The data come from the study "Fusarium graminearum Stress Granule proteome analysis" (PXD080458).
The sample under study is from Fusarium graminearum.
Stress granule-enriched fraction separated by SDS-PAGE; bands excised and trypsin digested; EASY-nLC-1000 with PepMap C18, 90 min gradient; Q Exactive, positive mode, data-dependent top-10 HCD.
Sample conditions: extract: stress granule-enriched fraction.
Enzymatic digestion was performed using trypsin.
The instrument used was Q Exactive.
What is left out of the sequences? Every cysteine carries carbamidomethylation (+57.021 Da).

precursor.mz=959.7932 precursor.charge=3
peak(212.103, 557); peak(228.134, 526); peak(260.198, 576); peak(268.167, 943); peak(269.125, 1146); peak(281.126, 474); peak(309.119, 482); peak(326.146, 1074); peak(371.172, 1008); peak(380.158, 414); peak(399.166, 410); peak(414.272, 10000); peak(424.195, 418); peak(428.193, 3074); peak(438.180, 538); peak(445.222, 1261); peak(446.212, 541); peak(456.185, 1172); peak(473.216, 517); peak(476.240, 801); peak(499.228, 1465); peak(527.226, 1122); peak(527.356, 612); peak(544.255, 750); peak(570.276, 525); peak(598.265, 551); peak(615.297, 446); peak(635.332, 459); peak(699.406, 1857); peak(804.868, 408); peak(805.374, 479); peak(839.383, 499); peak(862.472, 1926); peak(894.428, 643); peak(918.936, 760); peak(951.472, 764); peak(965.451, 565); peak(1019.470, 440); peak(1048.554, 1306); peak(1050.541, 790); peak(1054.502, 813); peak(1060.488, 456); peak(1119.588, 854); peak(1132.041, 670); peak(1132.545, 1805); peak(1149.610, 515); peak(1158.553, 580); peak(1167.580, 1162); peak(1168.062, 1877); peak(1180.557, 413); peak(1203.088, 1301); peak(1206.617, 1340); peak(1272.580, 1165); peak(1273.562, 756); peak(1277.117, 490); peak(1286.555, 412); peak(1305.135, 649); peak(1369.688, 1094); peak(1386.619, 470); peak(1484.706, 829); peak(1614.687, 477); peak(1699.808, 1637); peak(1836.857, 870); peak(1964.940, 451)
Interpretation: GPNGFAAGVAAQHSQDYSAWYGS(fo)IPGLK
Confidence: probable
Runners-up: -
Modifications: formylation on S23
Elemental formula: C130H185N35O40
Calculated mass: 2876.3518 Da
Share of listed intensity explained: 64%
Order not shown by the fragments: G1-N3, G8-A11, S14-Q15, G22-S23, P25-G26, L27-K28
Peaks accounted for:
414.272  y4
862.472  y8
699.406  y7
1699.808  y15
1206.617  y11
1048.554  y9
1203.088  y23^2
445.222  a5
456.185  b5-NH3
1272.580  b25-NH3^2
1167.580  y22^2
269.125  b3
527.226  b6-NH3
1369.688  y12
326.146  b4
268.167  IPG internal
1836.857  y16
1119.588  y10
1484.706  y13
918.936  y16^2
544.255  b6
1132.041  y21^2
1305.135  y25^2
527.356  y5
1158.553  y22-H2O^2
260.198  y2
212.103  PN internal
598.265  b7-NH3
228.134  AGV internal
473.216  b5
309.119  b4-NH3
1964.940  y17
615.297  b7
424.195  AQHS internal